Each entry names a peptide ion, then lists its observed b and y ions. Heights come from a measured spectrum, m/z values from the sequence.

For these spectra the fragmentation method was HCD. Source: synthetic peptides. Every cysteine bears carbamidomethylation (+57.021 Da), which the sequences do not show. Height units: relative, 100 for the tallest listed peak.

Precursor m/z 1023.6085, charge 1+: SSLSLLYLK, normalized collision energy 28
147.113 10 y1
260.197 14 y2
288.155 8 b3
375.187 20 b4
423.260 100 y3
488.271 47 b5
536.344 63 y4
601.356 77 b6
649.428 21 y5
736.460 32 y6
764.419 54 b7
849.544 15 y7
877.503 18 b8
936.576 3 y8

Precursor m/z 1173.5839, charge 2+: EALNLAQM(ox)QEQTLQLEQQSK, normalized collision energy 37
147.113 22 y1
201.087 83 b2
234.145 44 y2
314.171 44 b3
362.203 46 y3
428.214 67 b4
490.262 65 y4
541.298 32 b5
612.335 16 b6
619.305 99 y5
732.389 100 y6
740.394 10 b7
860.447 56 y7
973.531 42 y8
1074.579 42 y9
1202.638 22 y10
1331.680 22 y11
1459.739 9 y12
1606.774 6 y13

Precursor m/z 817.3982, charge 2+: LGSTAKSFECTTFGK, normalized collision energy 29
147.113 25 y1
171.113 15 b2
204.134 55 y2
258.145 11 b3
351.203 43 y3
359.193 7 b4
430.230 14 b5
452.250 21 y4
541.253 4 b10++
553.298 10 y5
558.325 9 b6
602.787 13 y10++
638.306 14 y11++
645.357 12 b7
688.829 17 y12++
713.329 22 y6
732.345 30 y13++
760.856 28 y14++
842.371 14 y7
921.468 11 b9
989.440 28 y8
1076.472 100 y9
1081.498 4 b10
1182.546 6 b11
1204.567 42 y10
1275.604 17 y11
1283.594 12 b12
1430.662 7 b13
1487.683 9 b14

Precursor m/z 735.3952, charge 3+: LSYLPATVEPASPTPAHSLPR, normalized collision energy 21
201.123 2 b2
364.187 19 b3
477.271 15 b4
488.272 1 y9++
615.833 5 y12++
680.354 3 y13++
729.889 3 y14++
780.412 4 y15++
815.931 3 y16++
864.457 100 y17++
920.999 4 y18++
975.537 2 y9
1002.531 3 y19++
1046.047 1 y20++
1230.659 3 y12

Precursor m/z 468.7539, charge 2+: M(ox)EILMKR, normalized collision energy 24
175.119 25 y1
277.085 51 b2
303.214 12 y2
330.715 15 y5++
390.169 52 b3
395.236 3 y6++
434.254 40 y3
503.253 10 b4
547.338 100 y4
634.294 3 b5
660.423 88 y5
789.465 19 y6

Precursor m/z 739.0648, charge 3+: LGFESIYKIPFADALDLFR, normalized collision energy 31
171.113 6 b2
175.119 26 y1
318.181 20 b3
435.271 17 y3
447.224 11 b4
534.256 6 b5
550.298 26 y4
582.806 37 y10++
639.348 6 y11++
663.382 20 y5
734.420 34 y6
784.927 6 y13++
810.403 3 b7
849.446 34 y7
884.985 14 y15++
920.484 40 y8
938.498 17 b8
949.507 11 y16++
1051.582 34 b9
1067.552 14 y9
1164.605 100 y10
1277.689 6 y11

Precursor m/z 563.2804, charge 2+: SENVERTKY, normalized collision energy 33
182.081 16 y1
217.082 65 b2
310.176 6 y2
331.125 33 b3
398.222 3 y6++
411.224 3 y3
430.193 6 b4
455.243 29 y7++
472.743 6 b8++
519.764 12 y8++
567.325 19 y4
696.367 69 y5
715.337 8 b6
795.436 42 y6
816.385 11 b7
909.479 100 y7
944.480 15 b8
1038.521 3 y8

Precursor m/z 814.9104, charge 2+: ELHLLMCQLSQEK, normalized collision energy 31
147.113 19 y1
276.155 4 y2
380.193 100 b3
404.214 6 y3
491.246 34 y4
493.277 40 b4
604.330 12 y5
606.361 29 b5
693.847 64 y11++
732.389 5 y6
737.401 11 b6
892.419 30 y7
1023.460 54 y8
1025.491 6 b8
1136.544 80 y9
1138.575 7 b9
1249.628 50 y10
1386.687 7 y11